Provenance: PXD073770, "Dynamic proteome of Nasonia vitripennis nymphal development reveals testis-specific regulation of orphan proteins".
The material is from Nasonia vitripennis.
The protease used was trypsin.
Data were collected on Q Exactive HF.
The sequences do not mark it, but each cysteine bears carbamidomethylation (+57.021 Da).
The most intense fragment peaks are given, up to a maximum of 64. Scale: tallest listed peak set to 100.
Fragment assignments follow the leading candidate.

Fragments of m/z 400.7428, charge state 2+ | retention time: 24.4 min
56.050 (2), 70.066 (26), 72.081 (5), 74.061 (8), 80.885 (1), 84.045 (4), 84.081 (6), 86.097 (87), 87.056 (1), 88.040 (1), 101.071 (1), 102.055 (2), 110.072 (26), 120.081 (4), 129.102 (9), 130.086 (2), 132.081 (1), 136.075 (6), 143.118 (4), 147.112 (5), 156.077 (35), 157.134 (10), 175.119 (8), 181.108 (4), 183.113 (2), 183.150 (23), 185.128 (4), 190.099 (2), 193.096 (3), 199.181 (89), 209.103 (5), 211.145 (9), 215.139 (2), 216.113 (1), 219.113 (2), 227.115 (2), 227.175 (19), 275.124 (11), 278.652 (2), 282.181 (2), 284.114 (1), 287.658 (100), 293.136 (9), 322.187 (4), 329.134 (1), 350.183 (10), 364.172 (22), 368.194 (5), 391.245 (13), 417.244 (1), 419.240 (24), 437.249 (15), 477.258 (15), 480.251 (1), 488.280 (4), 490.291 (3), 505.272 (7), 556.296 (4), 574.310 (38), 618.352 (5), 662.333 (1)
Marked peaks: 156.077 [y1 +H], 293.136 [y2 +H], 364.172 [y3 +A], 477.258 [y4 +I], 574.310 [y5 +P], 287.658 [y5^2], 227.175 [b2 +LI], 275.124 [y2-18], 199.181 [a2], 157.134 [internal-IA-28], 181.108 [internal-AH-28], 183.150 [internal-IP-28], 185.128 [internal-IA], 209.103 [internal-AH], 211.145 [internal-IP], 282.181 [internal-PIA], 322.187 [internal-IAH], 419.240 [internal-PIAH], 70.066 [imm(P)], 86.097 [imm(L/I)], 110.072 [imm(H)]
Ranked matches:
1. LIPIAHH, confident, 99%
Modified residues: none
Elemental formula: C38H61N11O8
Monoisotopic mass: 799.4705 Da
Precursor error: +0.7 ppm
Explained intensity: 78%
Stretches of unproven order: none